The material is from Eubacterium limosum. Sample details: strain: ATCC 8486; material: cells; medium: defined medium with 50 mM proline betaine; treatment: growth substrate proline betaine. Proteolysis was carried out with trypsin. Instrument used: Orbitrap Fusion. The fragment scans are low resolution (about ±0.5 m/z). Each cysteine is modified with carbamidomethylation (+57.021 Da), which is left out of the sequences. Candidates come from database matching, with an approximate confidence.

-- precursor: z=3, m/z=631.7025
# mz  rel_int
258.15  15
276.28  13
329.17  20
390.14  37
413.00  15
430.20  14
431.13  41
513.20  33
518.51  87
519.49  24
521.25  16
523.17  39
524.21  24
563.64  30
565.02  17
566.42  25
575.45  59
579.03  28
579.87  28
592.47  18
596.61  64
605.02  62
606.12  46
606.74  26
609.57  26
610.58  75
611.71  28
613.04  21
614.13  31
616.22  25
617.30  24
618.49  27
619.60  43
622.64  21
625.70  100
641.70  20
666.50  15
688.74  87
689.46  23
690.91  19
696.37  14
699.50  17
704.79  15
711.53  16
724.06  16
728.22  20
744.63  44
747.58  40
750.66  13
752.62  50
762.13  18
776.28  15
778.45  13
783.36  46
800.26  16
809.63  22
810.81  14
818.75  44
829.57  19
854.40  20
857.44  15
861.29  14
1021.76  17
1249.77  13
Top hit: DAAAALKPGQILLLQNTR, confident, 99%
Error: +0.7 ppm
Bond coverage: 10 of 17
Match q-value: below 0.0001
Species: Eubacterium limosum
Order not shown by the fragments: D1-A2, K7-I11, T17-R18
Ion assignments:
276.28 y2
390.14 y3
518.51 y4
744.63 y6
857.44 y7
690.91 y12++
747.58 y13++
783.36 y14++
818.75 y15++
854.40 y16++
258.15 b3
329.17 b4
513.20 b6
575.45 b12++
688.74 b14++
752.62 b15++
566.42 b12-H2O++
809.63 b16++ or y15-H2O++
625.70 prec-H2O+++
519.49 y4 M+1